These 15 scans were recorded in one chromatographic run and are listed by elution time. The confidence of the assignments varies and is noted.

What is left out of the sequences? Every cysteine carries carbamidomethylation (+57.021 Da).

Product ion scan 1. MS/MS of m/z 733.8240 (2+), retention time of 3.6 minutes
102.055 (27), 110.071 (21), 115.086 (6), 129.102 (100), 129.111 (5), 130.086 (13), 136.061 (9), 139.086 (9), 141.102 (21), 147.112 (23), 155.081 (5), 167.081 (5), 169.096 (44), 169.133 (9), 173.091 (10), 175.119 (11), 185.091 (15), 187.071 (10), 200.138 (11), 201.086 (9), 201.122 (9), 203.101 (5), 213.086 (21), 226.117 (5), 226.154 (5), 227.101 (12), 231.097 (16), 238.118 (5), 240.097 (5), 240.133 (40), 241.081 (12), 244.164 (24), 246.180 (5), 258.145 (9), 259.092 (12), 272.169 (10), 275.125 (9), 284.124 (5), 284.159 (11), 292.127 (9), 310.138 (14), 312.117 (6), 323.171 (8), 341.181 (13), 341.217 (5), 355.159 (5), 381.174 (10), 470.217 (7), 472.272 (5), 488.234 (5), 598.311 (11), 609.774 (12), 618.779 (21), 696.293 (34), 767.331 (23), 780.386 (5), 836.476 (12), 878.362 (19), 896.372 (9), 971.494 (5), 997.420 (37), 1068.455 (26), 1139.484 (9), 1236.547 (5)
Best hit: ETPAATEAPSST[Phospho]PK
Chance of being right: 0.35
Competing matches: ETPAATEAPSS[Phospho]TPK (0.30); ETPAATEAPS[Phospho]STPK (0.30)
The doubt is over which residue is modified.
Measured neutral mass: 1465.633 Da
Fragment matches (first sequence):
147.112 → y1
244.164 → y2
696.293 → y6
767.331 → y7
896.372 → y8
997.420 → y9
1068.455 → y10
1139.484 → y11
1236.547 → y12
618.779 → y12++
231.097 → b2
129.102 → y1-H2O
130.086 → y1-NH3
226.154 → y2-H2O
598.311 → y6-H3PO4
878.362 → y8-H2O
609.774 → y12-H2O++
213.086 → b2-H2O
310.138 → b3-H2O
381.174 → b4-H2O
102.055 → a1
203.101 → a2
141.102 → PA-CO internal
155.081 → AT-H2O internal
167.081 → PS-H2O internal
169.096 → PA internal
173.091 → AT internal
185.091 → PS internal
201.086 → EA internal
240.133 → PAA internal
341.181 → TPAA internal

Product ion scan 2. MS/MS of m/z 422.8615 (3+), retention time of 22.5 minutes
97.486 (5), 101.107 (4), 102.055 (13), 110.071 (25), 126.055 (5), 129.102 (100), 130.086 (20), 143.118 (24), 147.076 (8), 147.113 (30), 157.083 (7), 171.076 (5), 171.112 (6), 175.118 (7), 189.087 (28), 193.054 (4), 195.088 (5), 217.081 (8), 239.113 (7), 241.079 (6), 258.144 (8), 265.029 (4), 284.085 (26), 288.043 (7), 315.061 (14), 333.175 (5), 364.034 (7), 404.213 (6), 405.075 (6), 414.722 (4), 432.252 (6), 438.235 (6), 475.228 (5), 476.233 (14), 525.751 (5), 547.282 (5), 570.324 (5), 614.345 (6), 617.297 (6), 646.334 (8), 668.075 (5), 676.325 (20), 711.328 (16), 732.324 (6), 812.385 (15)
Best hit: SETHAAGHAEEK
Chance of being right: 0.90
Measured neutral mass: 1265.563 Da | Order not fixed by the main ion series: S1-E2, A5-H8, A9-E11
Fragment matches:
147.113 → y1
476.233 → y4
812.385 → y8
475.228 → y9++
525.751 → y10++
217.081 → b2
129.102 → y1-H2O
130.086 → y1-NH3
258.144 → y2-H2O
189.087 → a2
101.107 → Imm-K
102.055 → Imm-E
110.071 → Imm-H

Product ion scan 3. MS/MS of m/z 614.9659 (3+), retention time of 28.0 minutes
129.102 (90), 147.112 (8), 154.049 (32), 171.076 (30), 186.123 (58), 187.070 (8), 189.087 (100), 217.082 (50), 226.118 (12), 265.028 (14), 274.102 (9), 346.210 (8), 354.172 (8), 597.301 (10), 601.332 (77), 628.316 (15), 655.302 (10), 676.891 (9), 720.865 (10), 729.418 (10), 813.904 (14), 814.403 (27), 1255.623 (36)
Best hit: SEGEGKPQGEDKPASQAK
Chance of being right: 0.90
Measured neutral mass: 1841.876 Da | Order not fixed by the main ion series: S1-E2, G5-K6, P7-D11, P13-S15, Q16-A17
Fragment matches:
147.112 → y1
346.210 → y3
601.332 → y6
729.418 → y7
1255.623 → y12
628.316 → y12++
720.865 → y14++
813.904 → y16++
217.082 → b2
274.102 → b3
129.102 → y1-H2O
189.087 → a2
186.123 → GK internal
187.070 → EG internal
226.118 → PQ internal
655.302 → PQGEDK internal
814.403 → y16++ M+1

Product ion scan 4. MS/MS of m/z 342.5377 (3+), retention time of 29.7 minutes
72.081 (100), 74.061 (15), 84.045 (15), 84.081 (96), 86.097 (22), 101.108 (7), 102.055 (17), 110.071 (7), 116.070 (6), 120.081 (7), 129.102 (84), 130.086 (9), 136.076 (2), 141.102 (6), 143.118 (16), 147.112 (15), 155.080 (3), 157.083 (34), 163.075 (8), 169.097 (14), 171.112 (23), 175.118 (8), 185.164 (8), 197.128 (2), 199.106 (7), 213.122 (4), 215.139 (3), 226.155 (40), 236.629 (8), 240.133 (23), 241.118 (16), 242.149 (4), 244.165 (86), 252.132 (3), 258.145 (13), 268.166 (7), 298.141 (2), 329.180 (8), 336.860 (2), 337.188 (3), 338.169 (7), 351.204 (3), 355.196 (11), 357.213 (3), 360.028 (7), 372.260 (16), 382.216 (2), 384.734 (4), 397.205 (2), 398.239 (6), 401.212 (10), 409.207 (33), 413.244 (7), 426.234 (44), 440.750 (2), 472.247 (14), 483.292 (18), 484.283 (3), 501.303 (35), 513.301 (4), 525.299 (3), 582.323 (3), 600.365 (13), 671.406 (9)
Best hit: KEPAVEKPK
Chance of being right: 0.99
Measured neutral mass: 1024.591 Da | Order not fixed by the main ion series: K1-E2
Fragment matches:
147.112 → y1
74.061 → y1++
244.165 → y2
372.260 → y3
501.303 → y4
600.365 → y5
671.406 → y6
384.734 → y7++
258.145 → b2
355.196 → b3
426.234 → b4
525.299 → b5
129.102 → y1-H2O
130.086 → y1-NH3
226.155 → y2-H2O
483.292 → y4-H2O
242.149 → y4-H2O++
240.133 → b2-H2O
241.118 → b2-NH3
337.188 → b3-H2O
338.169 → b3-NH3
169.097 → b3-H2O++
409.207 → b4-NH3
101.108 → a1
398.239 → a4
336.860 → precursor-NH3+++
513.301 → precursor++
143.118 → AV-CO internal
171.112 → AV internal
268.166 → PAV internal
298.141 → EPA internal
357.213 → VEK internal
397.205 → EPAV internal
72.081 → Imm-V
84.045 → Imm-E-H2O
84.081 → Imm-K-NH3
102.055 → Imm-E

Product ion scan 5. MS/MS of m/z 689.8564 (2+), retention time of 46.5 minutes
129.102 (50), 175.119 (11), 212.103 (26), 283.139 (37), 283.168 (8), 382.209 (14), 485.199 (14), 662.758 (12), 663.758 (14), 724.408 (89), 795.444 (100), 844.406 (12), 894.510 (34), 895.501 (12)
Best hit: SDPNAVAPAPQGVR
Chance of being right: 0.90
Protein's organism: Macaca mulatta | Measured neutral mass: 1377.698 Da | Order not fixed by the main ion series: S1-A5, P8-V13
Fragment matches:
175.119 → y1
724.408 → y7
795.444 → y8
894.510 → y9
485.199 → b5
212.103 → PN internal
283.139 → PNA internal
382.209 → PNAV internal

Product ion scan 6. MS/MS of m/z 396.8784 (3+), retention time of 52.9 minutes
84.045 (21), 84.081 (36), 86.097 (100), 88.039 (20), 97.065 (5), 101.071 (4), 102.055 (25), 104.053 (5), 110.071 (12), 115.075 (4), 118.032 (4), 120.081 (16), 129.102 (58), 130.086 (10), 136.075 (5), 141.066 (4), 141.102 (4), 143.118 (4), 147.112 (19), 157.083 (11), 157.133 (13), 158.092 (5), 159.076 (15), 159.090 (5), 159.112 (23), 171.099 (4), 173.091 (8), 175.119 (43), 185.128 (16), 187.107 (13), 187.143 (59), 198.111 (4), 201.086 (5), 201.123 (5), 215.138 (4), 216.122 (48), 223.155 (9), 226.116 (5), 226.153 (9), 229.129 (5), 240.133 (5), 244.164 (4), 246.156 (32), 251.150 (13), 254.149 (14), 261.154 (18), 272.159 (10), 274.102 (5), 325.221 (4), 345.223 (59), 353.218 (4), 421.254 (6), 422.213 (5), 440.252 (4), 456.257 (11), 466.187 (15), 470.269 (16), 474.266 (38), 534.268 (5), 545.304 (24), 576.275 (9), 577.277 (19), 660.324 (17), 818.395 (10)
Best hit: LASVSADAEVAR
Chance of being right: 0.99
Measured neutral mass: 1187.613 Da | Order not fixed by the main ion series: L1-A2, S5-A6
Fragment matches:
175.119 → y1
246.156 → y2
345.223 → y3
474.266 → y4
545.304 → y5
660.324 → y6
818.395 → y8
185.128 → b2
272.159 → b3
158.092 → y1-NH3
229.129 → y2-NH3
456.257 → y4-H2O
254.149 → b3-H2O
353.218 → b4-H2O
440.252 → b5-H2O
157.133 → a2
244.164 → a3
141.066 → AS-H2O internal
159.076 → AS internal
159.112 → SV-CO internal
173.091 → AE-CO internal
187.107 → SV internal
201.086 → AE internal
274.102 → SAD internal
84.045 → Imm-E-H2O
86.097 → Imm-L/I
88.039 → Imm-D
102.055 → Imm-E

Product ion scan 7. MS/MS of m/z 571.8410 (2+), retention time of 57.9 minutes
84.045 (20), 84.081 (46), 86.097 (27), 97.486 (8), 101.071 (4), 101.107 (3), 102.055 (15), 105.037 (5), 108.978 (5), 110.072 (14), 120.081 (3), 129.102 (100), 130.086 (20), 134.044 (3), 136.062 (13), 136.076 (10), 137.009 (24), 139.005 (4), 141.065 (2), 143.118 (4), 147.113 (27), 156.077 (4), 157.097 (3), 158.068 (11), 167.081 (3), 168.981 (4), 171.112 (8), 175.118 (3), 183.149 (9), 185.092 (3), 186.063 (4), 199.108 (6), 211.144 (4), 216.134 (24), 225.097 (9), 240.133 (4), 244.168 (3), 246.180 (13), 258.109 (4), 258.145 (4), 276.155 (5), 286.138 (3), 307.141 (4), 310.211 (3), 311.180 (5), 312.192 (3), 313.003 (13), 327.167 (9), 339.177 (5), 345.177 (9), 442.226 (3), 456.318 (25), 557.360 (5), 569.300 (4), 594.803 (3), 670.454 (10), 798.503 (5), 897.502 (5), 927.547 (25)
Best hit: SKEQLTPLVK
Chance of being right: 0.99
Measured neutral mass: 1141.667 Da | Order not fixed by the main ion series: S1-K2, P7-L8
Fragment matches:
147.113 → y1
246.180 → y2
456.318 → y4
557.360 → y5
670.454 → y6
798.503 → y7
927.547 → y8
216.134 → b2
345.177 → b3
897.502 → b8
129.102 → y1-H2O
130.086 → y1-NH3
199.108 → b2-NH3
327.167 → b3-H2O
569.300 → b5-NH3
310.211 → PLV internal
312.192 → LTP internal
84.045 → Imm-E-H2O
84.081 → Imm-K-NH3
86.097 → Imm-L/I
101.071 → Imm-Q
101.107 → Imm-K
102.055 → Imm-E

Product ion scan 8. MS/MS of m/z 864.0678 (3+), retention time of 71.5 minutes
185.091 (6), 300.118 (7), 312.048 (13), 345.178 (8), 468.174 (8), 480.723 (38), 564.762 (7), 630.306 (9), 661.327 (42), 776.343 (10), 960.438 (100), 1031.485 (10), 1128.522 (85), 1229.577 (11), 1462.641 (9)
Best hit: SKEPSTPGTDDVFTPAPSDSPSSQR
Chance of being right: 0.90
Measured neutral mass: 2589.182 Da | Order not fixed by the main ion series: S1-E3, P4-T6, P7-F13, P17-S18, S20-R25
Fragment matches:
661.327 → y6
776.343 → y7
960.438 → y9
480.723 → y9++
1031.485 → y10
1128.522 → y11
564.762 → y11++
1229.577 → y12
345.178 → b3
630.306 → b6
1462.641 → b14
185.091 → PS internal
300.118 → PSD internal

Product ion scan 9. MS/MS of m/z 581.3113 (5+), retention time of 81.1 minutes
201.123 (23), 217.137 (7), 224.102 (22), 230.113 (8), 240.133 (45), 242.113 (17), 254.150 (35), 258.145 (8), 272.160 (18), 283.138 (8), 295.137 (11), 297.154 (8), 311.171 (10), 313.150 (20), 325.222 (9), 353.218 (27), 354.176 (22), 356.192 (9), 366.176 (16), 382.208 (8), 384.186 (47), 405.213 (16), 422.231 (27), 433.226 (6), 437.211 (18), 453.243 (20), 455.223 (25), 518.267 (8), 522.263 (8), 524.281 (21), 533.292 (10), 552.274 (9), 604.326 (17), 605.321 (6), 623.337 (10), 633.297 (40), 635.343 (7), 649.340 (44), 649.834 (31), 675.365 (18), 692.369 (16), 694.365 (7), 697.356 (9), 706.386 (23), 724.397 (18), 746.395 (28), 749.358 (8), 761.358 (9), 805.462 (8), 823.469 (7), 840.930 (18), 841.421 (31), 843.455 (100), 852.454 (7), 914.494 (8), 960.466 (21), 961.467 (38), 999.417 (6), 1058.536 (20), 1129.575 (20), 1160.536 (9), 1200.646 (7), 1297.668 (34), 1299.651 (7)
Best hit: LASVPAGGAVAVSAAPGSAAPAAGSAPAAAEEKK
Chance of being right: 0.90
Measured neutral mass: 2901.520 Da | Order not fixed by the main ion series: L1-S3, V4-A9, A11-A15, P16-A20, P21-A22, G24-S25, E31-K34
Fragment matches:
533.292 → y4
604.326 → y5
675.365 → y6
746.395 → y7
843.455 → y8
422.231 → y8++
914.494 → y9
1058.536 → y11
1129.575 → y12
1297.668 → y14
649.340 → y14++
433.226 → y14+++
840.930 → y19++
272.160 → b3
724.397 → b9
823.469 → b10
258.145 → y4-H2O++
254.150 → b3-H2O
353.218 → b4-H2O
635.343 → b8-H2O
706.386 → b9-H2O
805.462 → b10-H2O
224.102 → PGS-H2O internal
230.113 → SAA internal
240.133 → AAP internal
242.113 → PGS internal
283.138 → PAGG internal
297.154 → AAPG internal
311.171 → AAPA internal
313.150 → APGS internal
354.176 → PAGGA internal
384.186 → PGSAA internal
453.243 → PAGGAV internal
455.223 → PAAGSA internal

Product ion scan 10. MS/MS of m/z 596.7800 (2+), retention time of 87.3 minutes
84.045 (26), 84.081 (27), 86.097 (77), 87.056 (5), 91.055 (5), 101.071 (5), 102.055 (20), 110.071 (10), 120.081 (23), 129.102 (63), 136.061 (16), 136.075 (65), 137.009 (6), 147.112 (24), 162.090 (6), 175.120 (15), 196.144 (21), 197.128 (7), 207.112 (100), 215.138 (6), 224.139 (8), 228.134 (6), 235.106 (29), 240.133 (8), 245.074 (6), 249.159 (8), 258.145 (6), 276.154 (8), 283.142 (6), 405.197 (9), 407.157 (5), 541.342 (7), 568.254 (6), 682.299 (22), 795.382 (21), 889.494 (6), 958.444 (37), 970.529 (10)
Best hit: SFYLNYEEK
Chance of being right: 0.99
Measured neutral mass: 1191.545 Da | Order not fixed by the main ion series: S1-F2
Fragment matches:
147.112 → y1
276.154 → y2
405.197 → y3
568.254 → y4
682.299 → y5
795.382 → y6
958.444 → y7
235.106 → b2
129.102 → y1-H2O
258.145 → y2-H2O
207.112 → a2
228.134 → LN internal
84.045 → Imm-E-H2O
84.081 → Imm-K-NH3
86.097 → Imm-L/I
87.056 → Imm-N
102.055 → Imm-E
120.081 → Imm-F
136.075 → Imm-Y

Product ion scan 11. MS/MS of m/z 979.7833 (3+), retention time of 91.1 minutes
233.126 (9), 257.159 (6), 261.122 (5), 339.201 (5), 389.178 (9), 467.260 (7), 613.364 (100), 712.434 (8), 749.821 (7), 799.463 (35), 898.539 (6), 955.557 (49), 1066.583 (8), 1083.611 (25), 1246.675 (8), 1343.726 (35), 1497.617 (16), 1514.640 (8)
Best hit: QQAHKEESS[Phospho]PDYNPYQGVSVPLQQK
Chance of being right: 0.70
Competing matches: QQAHKEES[Phospho]SPDYNPYQGVSVPLQQK (0.15)
The doubt is over which residue is modified.
Measured neutral mass: 2936.328 Da
Fragment matches (first sequence):
613.364 → y5
712.434 → y6
799.463 → y7
898.539 → y8
955.557 → y9
1083.611 → y10
1246.675 → y11
1343.726 → y12
257.159 → y2-H2O
1066.583 → y10-NH3
233.126 → PY-CO internal
261.122 → PY internal
339.201 → PLQ internal
389.178 → PYQ internal
467.260 → PLQQ internal

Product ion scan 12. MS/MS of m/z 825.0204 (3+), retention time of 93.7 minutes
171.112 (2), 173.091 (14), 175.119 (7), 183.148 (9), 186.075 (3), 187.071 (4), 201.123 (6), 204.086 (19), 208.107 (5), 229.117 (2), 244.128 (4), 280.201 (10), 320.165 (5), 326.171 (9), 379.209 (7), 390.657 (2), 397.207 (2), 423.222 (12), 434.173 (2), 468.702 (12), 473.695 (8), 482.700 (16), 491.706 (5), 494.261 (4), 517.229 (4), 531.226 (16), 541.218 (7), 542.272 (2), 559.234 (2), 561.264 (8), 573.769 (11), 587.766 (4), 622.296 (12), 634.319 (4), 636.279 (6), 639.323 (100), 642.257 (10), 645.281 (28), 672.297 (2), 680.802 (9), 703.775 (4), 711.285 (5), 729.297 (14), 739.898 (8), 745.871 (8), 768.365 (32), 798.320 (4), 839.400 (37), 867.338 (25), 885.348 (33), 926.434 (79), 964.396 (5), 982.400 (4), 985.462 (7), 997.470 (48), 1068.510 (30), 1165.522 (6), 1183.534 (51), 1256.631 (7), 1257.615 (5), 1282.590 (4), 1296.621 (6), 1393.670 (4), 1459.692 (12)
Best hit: TAACHTSSS[Phospho]PPIDAASAEPYGFR
Chance of being right: 0.70
Competing matches: TAACHTSS[Phospho]SPPIDAASAEPYGFR (0.30)
The doubt is over which residue is modified.
Measured neutral mass: 2472.039 Da
Fragment matches (first sequence):
175.119 → y1
379.209 → y3
542.272 → y4
639.323 → y5
320.165 → y5++
768.365 → y6
839.400 → y7
926.434 → y8
997.470 → y9
1068.510 → y10
1183.534 → y11
1296.621 → y12
1393.670 → y13
745.871 → y14++
173.091 → b2
244.128 → b3
541.218 → b5
729.297 → b7
622.296 → y5-NH3
1165.522 → y11-H2O
711.285 → b7-H2O
798.320 → b8-H2O
885.348 → b9-H3PO4
982.400 → b10-H3PO4
491.706 → b10-H3PO4++
187.071 → DA internal
201.123 → ID-CO internal
229.117 → ID internal
326.171 → PID internal
397.207 → PIDA internal
423.222 → PPID internal
494.261 → PPIDA internal

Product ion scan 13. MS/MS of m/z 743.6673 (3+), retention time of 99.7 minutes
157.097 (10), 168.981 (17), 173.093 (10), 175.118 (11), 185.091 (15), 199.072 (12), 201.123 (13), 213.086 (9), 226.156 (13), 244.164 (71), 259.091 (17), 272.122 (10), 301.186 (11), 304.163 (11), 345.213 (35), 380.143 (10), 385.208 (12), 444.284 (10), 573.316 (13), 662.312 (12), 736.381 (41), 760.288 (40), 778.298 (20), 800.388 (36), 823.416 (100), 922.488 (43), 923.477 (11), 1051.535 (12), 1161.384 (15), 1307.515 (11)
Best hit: SPLSPDT[Phospho]PSSEEVSYEVTPK
Chance of being right: 0.55
Competing matches: SPLS[Phospho]PDTPSSEEVSYEVTPK (0.35)
The doubt is over which residue is modified.
Measured neutral mass: 2227.980 Da
Fragment matches (first sequence):
244.164 → y2
345.213 → y3
444.284 → y4
573.316 → y5
736.381 → y6
823.416 → y7
922.488 → y8
1051.535 → y9
185.091 → b2
385.208 → b4
778.298 → b7
1307.515 → b12
226.156 → y2-H2O
760.288 → b7-H2O
157.097 → a2
201.123 → LS internal
213.086 → PD internal
259.091 → EE internal
272.122 → PSS internal
380.143 → SYE internal

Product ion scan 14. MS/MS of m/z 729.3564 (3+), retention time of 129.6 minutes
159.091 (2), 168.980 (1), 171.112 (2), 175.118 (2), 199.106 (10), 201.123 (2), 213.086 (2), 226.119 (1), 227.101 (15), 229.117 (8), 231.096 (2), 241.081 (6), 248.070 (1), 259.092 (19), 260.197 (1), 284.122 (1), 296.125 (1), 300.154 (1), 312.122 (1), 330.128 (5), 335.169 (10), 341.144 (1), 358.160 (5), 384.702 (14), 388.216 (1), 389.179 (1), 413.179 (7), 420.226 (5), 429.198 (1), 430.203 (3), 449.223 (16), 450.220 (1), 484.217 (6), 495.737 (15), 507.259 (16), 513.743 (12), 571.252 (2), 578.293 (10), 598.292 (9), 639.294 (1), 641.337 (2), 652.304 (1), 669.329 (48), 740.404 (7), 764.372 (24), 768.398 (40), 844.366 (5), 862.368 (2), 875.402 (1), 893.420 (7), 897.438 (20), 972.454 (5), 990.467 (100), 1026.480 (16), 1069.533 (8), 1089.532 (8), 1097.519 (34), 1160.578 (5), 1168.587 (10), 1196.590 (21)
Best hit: DRASPAAVEEAVPEWASCLK
Chance of being right: 0.99
Measured neutral mass: 2185.047 Da | Order not fixed by the main ion series: D1-S4, P5-A6, L19-K20
Fragment matches:
260.197 → y2
420.226 → y3
507.259 → y4
578.293 → y5
764.372 → y6
893.420 → y7
990.467 → y8
495.737 → y8++
1089.532 → y9
1160.578 → y10
430.203 → b4
598.292 → b6
669.329 → b7
335.169 → b7++
768.398 → b8
384.702 → b8++
897.438 → b9
449.223 → b9++
1026.480 → b10
513.743 → b10++
1097.519 → b11
1196.590 → b12
875.402 → y7-H2O
972.454 → y8-H2O
413.179 → b4-NH3
652.304 → b7-NH3
641.337 → a7
740.404 → a8
1168.587 → a12
171.112 → AV internal
199.106 → PE-CO internal
201.123 → VE-CO internal
227.101 → PE internal
229.117 → VE internal
231.096 → EE-CO internal
241.081 → EE-H2O internal
248.070 → SC internal
259.092 → EE internal
300.154 → AVE internal
330.128 → EEA internal
358.160 → VEE internal
429.198 → AVEE internal
484.217 → PEWA internal
571.252 → PEWAS internal
159.091 → Imm-W

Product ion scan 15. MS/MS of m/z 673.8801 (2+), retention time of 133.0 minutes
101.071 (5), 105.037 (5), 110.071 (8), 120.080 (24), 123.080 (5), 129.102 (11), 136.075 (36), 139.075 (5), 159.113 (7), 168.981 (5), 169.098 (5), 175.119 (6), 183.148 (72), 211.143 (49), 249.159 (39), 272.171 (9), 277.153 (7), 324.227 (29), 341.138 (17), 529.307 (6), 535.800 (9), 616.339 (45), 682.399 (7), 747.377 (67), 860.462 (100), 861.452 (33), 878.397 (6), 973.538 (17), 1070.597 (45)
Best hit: LYPILMSSGLPR
Chance of being right: 0.99
Measured neutral mass: 1345.746 Da | Order not fixed by the main ion series: L1-Y2, S8-L10
Fragment matches:
175.119 → y1
272.171 → y2
529.307 → y5
616.339 → y6
747.377 → y7
860.462 → y8
973.538 → y9
1070.597 → y10
535.800 → y10++
277.153 → b2
249.159 → a2
183.148 → PI-CO internal
211.143 → PI internal
324.227 → PIL internal
136.075 → Imm-Y

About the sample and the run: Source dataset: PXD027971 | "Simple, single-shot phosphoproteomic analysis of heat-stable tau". The study's record names Macaca mulatta and Rattus norvegicus. The study develops an antibody-free, single-shot LC-MS/MS method to profile phosphorylation across the whole heat-stable tau protein, first in young versus aged rat frontal cortex and then in rhesus macaque prefrontal cortex. Macaques of different ages, young (<18 years) and aged (>18 years), including an aged animal with known low tau phosphorylation, were analysed. Each sample was run as total lysate and after TiO2 phosphopeptide enrichment, using either DTT or TCEP reduction. Recorded for this sample: material: dorsolateral prefrontal cortex; time: 7 years of age; age group: young; extract: heat-stable fraction, total lysate (unenriched). The digesting enzyme was trypsin. For these measurements the instrument was Q Exactive.